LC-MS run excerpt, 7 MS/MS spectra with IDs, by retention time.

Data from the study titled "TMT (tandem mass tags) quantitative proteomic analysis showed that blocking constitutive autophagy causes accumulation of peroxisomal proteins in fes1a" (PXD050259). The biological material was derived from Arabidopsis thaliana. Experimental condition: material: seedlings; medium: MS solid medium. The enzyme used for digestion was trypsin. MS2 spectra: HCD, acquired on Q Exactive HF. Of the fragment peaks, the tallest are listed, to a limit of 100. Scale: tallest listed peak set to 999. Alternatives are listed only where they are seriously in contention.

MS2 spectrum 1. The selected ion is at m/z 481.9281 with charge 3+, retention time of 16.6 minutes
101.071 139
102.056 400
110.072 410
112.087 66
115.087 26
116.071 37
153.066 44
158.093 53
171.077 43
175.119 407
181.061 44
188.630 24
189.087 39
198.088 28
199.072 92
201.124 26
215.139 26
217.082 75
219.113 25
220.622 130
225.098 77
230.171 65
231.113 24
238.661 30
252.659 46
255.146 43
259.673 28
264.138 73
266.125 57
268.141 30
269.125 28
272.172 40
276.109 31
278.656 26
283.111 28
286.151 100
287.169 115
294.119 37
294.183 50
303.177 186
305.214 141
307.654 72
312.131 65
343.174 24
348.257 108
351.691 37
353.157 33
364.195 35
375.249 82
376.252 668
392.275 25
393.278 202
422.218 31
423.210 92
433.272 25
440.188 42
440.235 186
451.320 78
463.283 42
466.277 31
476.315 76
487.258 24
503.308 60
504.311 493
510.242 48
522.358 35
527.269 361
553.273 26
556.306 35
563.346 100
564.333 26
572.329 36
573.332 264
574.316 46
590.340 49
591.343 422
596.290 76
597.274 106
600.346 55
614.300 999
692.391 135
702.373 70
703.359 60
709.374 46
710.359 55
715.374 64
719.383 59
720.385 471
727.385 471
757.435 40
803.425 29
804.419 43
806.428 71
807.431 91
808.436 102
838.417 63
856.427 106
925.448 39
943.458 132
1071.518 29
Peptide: [TMTpro]-ASQHDINTPR at M+1
Posterior probability: 99%
Not ruled out: nothing close
Bonds covered: 8 of 9
Peak labels:
  101.071 Q immonium
  110.072 H immonium
  112.087 R-17 immonium
  158.093 y1-17
  175.119 y1
  255.146 y2-17
  272.172 y2
  305.214 tag ion
  348.257 a1
  353.157 SQH internal
  376.252 b1
  422.218 b5^2
  463.283 b2
  487.258 y4
  527.269 b7-17^2
  563.346 a3
  573.332 b3-18
  574.316 b3-17
  591.343 b3
  600.346 y5
  715.374 y6

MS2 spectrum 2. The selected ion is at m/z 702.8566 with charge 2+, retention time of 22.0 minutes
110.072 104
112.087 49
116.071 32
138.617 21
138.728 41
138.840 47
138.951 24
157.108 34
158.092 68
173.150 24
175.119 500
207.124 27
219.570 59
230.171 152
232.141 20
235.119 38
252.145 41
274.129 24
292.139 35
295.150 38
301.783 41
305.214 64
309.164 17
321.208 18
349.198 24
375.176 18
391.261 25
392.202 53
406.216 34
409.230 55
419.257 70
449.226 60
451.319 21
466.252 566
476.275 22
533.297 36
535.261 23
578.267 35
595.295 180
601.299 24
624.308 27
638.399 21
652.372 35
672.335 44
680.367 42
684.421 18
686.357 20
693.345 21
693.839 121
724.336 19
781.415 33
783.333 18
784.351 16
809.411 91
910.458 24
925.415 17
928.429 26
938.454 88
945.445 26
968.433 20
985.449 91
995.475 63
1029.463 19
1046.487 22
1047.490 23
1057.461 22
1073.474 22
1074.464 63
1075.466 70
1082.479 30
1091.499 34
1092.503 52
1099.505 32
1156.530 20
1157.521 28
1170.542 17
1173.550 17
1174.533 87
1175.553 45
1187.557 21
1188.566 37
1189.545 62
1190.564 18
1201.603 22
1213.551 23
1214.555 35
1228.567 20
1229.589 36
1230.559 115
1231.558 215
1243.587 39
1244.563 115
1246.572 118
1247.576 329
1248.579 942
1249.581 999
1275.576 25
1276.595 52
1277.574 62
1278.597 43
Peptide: [TMTpro]-NGGFEEGPHR at M+1
Posterior probability: 99%
Not ruled out: nothing close
Bonds covered: 8 of 9
Peak labels:
  110.072 H immonium
  112.087 R-17 immonium
  157.108 y1-18
  158.092 y1-17
  175.119 y1
  292.139 GPH internal
  295.150 y2-17
  305.214 tag ion
  391.261 a1
  392.202 y3-17
  409.230 y3
  419.257 b1
  449.226 y4-17
  466.252 y4
  476.275 b2
  533.297 b3
  578.267 y5-17
  595.295 y5
  652.372 a4
  680.367 b4
  693.345 precursor-18^2
  693.839 precursor-17^2
  724.336 y6
  781.415 a5
  809.411 b5
  910.458 a6
  928.429 y8
  938.454 b6
  985.449 y9
  995.475 b7
  1229.589 b9

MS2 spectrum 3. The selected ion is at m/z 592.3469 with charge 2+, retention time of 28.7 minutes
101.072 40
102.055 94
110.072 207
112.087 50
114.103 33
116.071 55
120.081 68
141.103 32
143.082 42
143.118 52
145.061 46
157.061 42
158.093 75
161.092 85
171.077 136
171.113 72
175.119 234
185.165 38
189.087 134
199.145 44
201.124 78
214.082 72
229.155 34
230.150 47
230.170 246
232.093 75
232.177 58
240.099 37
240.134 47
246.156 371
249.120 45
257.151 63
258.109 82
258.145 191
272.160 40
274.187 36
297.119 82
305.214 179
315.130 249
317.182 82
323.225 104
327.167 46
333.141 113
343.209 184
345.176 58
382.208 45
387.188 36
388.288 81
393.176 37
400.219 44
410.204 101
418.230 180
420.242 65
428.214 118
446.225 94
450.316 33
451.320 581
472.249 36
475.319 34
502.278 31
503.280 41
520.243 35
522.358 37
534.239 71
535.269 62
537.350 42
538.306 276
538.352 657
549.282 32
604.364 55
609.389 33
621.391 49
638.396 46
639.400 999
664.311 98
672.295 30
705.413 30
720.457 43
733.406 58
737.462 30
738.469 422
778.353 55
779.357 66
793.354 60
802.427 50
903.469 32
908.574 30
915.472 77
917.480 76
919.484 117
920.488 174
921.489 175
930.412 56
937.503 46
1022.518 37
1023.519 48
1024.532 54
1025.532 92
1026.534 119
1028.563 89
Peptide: TSSGLVTSK[TMTpro]
Posterior probability: 99%
Not ruled out: nothing close
Bonds covered: 7 of 8
Peak labels:
  161.092 a2
  171.077 b2-18
  189.087 b2
  214.082 SSG-18 internal
  232.093 SSG internal
  240.134 SGL-18 internal
  258.109 b3-18
  258.145 SGL internal
  305.214 tag ion
  315.130 b4-18
  333.141 b4
  345.176 SSGL internal
  418.230 a5
  428.214 b5-18
  446.225 b5
  451.320 y1
  538.352 y2
  621.391 y3-18
  639.400 y3
  720.457 y4-18
  738.469 y4
  908.574 y6

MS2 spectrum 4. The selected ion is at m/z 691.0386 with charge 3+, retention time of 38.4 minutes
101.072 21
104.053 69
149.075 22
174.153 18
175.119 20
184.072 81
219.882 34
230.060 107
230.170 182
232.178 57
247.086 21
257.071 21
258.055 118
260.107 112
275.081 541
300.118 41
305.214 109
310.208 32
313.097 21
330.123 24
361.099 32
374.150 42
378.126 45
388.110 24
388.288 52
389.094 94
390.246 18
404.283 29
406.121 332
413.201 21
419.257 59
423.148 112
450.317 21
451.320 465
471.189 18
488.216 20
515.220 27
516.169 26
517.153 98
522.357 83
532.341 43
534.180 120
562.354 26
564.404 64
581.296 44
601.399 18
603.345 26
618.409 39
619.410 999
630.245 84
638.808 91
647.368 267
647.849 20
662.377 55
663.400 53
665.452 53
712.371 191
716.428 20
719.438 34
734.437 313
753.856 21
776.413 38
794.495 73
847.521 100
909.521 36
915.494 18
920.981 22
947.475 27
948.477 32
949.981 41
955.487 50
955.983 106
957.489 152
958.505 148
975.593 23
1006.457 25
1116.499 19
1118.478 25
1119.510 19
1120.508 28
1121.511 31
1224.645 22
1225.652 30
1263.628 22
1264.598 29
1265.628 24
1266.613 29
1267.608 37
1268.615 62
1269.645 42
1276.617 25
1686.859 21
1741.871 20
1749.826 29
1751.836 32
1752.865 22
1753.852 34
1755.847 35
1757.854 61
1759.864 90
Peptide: [TMTpro]-NIDERNDDETLK[TMTpro] at M+1
Posterior probability: 99%
Not ruled out: nothing close
Bonds covered: 9 of 11
Peak labels:
  305.214 tag ion
  419.257 b1
  451.320 y1
  515.220 DERN internal
  532.341 b2
  564.404 y2
  581.296 b7^2
  638.808 b8^2
  647.368 b3
  647.849 y8^2
  665.452 y3
  712.371 y9^2
  753.856 b10^2
  776.413 b4
  794.495 y4
  909.521 y5
  915.494 b5-17
  1276.617 b8

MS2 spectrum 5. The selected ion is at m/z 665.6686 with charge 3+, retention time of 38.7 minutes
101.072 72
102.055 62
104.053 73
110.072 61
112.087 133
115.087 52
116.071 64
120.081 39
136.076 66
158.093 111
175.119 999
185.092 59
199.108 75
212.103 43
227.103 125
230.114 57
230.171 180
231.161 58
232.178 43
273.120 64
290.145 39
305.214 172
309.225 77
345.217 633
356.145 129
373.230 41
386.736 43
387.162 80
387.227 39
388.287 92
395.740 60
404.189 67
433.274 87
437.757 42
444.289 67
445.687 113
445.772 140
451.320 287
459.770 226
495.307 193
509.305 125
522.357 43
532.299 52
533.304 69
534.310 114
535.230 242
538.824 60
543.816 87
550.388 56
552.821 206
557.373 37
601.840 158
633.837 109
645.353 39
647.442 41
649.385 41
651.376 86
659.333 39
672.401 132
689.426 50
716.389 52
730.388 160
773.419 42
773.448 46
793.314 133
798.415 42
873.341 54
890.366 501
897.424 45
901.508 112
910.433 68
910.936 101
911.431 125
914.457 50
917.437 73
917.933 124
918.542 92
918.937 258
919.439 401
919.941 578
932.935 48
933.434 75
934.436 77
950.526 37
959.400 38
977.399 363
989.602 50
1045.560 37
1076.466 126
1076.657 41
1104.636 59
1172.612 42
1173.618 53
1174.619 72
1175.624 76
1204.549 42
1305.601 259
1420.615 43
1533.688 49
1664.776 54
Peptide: [TMTpro]-RIDTQVSPEEMNDR at M+1
Posterior probability: 99%
Not ruled out: nothing close
Bonds covered: 12 of 13
Peak labels:
  101.072 Q immonium
  102.055 E immonium
  104.053 M immonium
  112.087 R-17 immonium
  158.093 y1-17
  175.119 y1
  185.092 SP internal
  199.108 PE-28 internal
  212.103 TQ-18 internal
  227.103 PE internal
  230.114 TQ internal
  231.161 b1^2
  273.120 y2-17
  290.145 y2
  305.214 tag ion
  345.217 b3^2
  356.145 PEE internal
  386.736 b4-18^2
  387.162 y3-17
  387.227 b4-17^2
  395.740 b4^2
  404.189 y3
  445.687 y7^2
  459.770 b5^2
  509.305 b6^2
  535.230 y4
  543.816 b7-18^2
  552.821 b7^2
  557.373 b2-17
  659.333 precursor-18^3
  672.401 b3-17
  689.426 b3
  730.388 b10^2
  773.448 b4-17
  793.314 y6
  873.341 y7-17
  890.366 y7
  901.508 b5-17
  918.542 b5
  977.399 y8
  1076.466 y9
  1104.636 b7
  1420.615 y12
  1533.688 y13

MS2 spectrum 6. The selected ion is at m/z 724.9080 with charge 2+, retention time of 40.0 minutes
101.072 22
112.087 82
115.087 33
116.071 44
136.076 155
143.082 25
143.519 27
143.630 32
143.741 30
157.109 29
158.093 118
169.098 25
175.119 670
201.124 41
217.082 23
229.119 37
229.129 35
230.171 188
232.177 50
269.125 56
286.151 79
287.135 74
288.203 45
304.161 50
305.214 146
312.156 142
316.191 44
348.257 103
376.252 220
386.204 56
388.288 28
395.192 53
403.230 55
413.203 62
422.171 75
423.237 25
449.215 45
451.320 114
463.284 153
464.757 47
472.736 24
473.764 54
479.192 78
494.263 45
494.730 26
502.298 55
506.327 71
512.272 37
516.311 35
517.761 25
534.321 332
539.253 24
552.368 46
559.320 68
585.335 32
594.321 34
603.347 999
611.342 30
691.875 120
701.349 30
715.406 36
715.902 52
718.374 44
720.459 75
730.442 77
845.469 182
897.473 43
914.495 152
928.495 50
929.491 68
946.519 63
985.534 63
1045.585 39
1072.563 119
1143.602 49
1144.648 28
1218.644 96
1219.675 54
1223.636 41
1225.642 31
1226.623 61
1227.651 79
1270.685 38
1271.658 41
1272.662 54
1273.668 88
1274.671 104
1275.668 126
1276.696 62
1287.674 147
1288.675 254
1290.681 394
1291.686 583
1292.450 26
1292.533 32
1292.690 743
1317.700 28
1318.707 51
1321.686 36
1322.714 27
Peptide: [TMTpro]-ASAPVDTVVER at M+1
Posterior probability: 99%
Not ruled out: nothing close
Bonds covered: 9 of 10
Peak labels:
  112.087 R-17 immonium
  157.109 y1-18
  158.093 y1-17
  169.098 AP internal
  175.119 y1
  201.124 TV internal
  217.082 DT internal
  229.119 VE internal
  286.151 y2-18
  287.135 y2-17
  304.161 y2
  305.214 tag ion
  312.156 PVD internal
  348.257 a1
  376.252 b1
  386.204 y3-17
  403.230 y3
  413.203 PVDT internal
  463.284 b2
  502.298 y4
  506.327 a3
  512.272 PVDTV internal
  516.311 b3-18
  534.321 b3
  585.335 y5-18
  603.347 y5
  611.342 PVDTVV internal
  701.349 y6-17
  715.406 precursor-18^2
  715.902 precursor-18^2 iso1
  718.374 y6
  730.442 b5
  845.469 b6
  897.473 y8-17
  914.495 y8
  946.519 b7
  985.534 y9
  1045.585 b8
  1072.563 y10
  1144.648 b9

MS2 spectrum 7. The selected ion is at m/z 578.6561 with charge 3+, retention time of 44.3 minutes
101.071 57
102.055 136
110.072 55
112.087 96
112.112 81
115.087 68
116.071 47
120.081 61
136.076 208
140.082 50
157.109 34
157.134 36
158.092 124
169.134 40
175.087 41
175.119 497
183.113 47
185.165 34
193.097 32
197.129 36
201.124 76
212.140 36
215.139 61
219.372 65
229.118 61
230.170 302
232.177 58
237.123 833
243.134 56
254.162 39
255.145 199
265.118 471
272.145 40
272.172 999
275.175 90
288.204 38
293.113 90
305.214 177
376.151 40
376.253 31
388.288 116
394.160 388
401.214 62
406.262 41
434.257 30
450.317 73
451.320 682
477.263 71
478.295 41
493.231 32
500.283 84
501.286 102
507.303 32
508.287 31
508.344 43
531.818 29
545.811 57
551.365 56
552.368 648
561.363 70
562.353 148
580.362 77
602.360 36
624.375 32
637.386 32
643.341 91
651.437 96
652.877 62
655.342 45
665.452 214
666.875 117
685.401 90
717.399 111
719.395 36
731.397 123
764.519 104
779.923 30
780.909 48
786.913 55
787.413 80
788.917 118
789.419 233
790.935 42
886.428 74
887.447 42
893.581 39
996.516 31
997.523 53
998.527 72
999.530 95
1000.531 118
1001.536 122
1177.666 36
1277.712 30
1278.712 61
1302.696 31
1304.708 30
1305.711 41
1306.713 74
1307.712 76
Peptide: [TMTpro]-TTALRNELEEPR at M+1
Posterior probability: 99%
Not ruled out: nothing close
Bonds covered: 7 of 11
Peak labels:
  102.055 E immonium
  112.087 R-17 immonium
  157.109 y1-18
  158.092 y1-17
  175.119 y1
  254.162 y2-18
  255.145 y2-17
  272.172 y2
  305.214 tag ion
  401.214 y3
  406.262 b1
  545.811 b7^2
  602.360 b8^2
  643.341 y5
  655.342 y11-18^2
  666.875 b9^2
  731.397 b10^2
  779.923 b11^2
  886.428 y7